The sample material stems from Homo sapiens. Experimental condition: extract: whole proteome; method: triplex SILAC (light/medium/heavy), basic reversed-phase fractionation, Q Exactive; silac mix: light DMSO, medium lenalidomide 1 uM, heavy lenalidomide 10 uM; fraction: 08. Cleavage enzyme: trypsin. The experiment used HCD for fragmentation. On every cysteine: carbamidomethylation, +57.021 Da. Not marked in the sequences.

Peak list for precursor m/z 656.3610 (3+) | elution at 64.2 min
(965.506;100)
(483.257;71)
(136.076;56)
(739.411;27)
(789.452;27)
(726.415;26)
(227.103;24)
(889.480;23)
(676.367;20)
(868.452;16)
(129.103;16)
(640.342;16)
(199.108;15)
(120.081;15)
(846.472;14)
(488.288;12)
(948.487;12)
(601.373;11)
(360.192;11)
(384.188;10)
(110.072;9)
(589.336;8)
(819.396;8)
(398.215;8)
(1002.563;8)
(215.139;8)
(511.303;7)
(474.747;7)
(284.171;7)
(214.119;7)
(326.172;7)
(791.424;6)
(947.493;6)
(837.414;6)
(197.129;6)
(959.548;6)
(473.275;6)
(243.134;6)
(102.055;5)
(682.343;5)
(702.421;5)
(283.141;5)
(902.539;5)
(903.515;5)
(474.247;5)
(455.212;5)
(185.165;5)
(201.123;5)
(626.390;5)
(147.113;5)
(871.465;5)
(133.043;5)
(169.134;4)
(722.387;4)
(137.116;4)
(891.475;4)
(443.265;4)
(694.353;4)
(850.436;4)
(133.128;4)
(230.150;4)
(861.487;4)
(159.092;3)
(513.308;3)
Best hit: [+43.0058]-GISTKPVYIPEVELNHK
Conf.: 99%
Modifications: carbamylation on the N-terminus
Calculated mass: 1966.0524 Da
Mass error: +4.5 ppm
Protein: E3 ubiquitin/ISG15 ligase TRIM25 (TRIM25, Q14258)
Residues: 316-332
Measured neutral mass: 1966.061 Da
Peak identities:
147.113 y1
284.171 y2
398.215 y3
511.303 y4
640.342 y5
739.411 y6
868.452 y7
965.506 y8
483.257 y8 2+
214.119 b2
726.415 b7
889.480 b8
1002.563 b9
129.103 y1-H2O
722.387 y6-NH3
850.436 y7-H2O
947.493 y8-H2O
948.487 y8-NH3
474.247 y8-H2O 2+
474.747 y8-NH3 2+
283.141 b3-H2O
384.188 b4-H2O
871.465 b8-H2O
861.487 a8
169.134 int(PV-CO)
197.129 int(PV)
199.108 int(PE-CO)
201.123 int(IS)
215.139 int(EL-CO)
227.103 int(PE)
230.150 int(TK)
243.134 int(EL)
326.172 int(PEV)
360.192 int(PVY)
455.212 int(PEVE)
473.275 int(PVYI)
488.288 int(KPVY)
682.343 int(PEVELN)
102.055 imm(E)
110.072 imm(H)
136.076 imm(Y)